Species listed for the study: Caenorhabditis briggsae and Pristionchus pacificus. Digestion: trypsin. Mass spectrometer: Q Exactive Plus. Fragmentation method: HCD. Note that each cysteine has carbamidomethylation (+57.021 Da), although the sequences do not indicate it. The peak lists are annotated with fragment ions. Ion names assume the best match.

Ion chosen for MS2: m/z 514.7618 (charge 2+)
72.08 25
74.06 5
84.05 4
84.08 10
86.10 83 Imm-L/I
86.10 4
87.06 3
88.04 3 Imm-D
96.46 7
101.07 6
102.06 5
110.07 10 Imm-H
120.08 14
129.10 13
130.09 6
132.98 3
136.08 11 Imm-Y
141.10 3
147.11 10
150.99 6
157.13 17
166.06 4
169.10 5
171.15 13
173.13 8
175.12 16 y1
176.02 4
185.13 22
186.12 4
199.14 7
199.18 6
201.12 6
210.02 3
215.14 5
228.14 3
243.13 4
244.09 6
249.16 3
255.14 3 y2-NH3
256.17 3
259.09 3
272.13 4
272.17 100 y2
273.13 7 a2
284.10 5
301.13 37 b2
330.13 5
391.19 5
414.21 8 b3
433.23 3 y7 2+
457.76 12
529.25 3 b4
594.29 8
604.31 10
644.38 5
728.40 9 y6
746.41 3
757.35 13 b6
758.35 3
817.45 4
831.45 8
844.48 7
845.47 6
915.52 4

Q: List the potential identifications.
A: YHIDLDPR - firm

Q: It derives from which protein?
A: Casein kinase II subunit alpha (kin-3, A8XFP5, Caenorhabditis briggsae), residues 260 to 267 (other genes whose proteins hold it: 1).

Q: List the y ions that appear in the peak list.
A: y1, y2, y6 and y7.

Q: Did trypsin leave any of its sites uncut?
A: None present.